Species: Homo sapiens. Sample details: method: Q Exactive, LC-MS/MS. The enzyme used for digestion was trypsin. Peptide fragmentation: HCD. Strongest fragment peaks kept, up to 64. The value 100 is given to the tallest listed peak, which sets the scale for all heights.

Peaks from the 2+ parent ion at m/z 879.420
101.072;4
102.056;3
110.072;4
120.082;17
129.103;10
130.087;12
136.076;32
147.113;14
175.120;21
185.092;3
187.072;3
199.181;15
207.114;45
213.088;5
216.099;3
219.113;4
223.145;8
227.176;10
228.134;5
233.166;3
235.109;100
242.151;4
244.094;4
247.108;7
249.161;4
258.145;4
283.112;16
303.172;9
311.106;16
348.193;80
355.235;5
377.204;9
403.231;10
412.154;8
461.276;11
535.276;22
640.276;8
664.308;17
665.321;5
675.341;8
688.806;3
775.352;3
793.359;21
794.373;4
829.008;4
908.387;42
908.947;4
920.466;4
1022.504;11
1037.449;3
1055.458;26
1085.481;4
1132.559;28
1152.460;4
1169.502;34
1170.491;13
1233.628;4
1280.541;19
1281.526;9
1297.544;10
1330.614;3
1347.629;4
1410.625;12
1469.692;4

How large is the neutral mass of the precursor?
The expression (m/z − 1.00728) × 2 evaluates to 1756.825 Da.

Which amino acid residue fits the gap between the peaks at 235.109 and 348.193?
The difference is 113.084, which corresponds to leucine or isoleucine (L/I), residue mass 113.084.

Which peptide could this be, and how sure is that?
AYLLQNFN(+0.98)EEGTTEK (confidence 0.99)

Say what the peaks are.
Imm-Q 101.072
Imm-E 102.056
Imm-F 120.082
y1-H2O 129.103
y1-NH3 130.087
Imm-Y 136.076
y1 147.113
internal-EG 187.072
internal-LL-CO 199.181
a2 207.114
internal-LL 227.176
b2 235.109
internal-LQ 242.151
y2-H2O 258.145
b3 348.193
internal-LLQ 355.235
y3 377.204
b4 461.276
y5 535.276
y11-H2O^2 640.276
y6 664.308
y7-H2O 775.352
y7 793.359
y8 908.387
y9-H2O 1037.449
y9 1055.458
y10-NH3 1152.460
y10 1169.502
y11-NH3 1280.541
y11 1297.544
y12 1410.625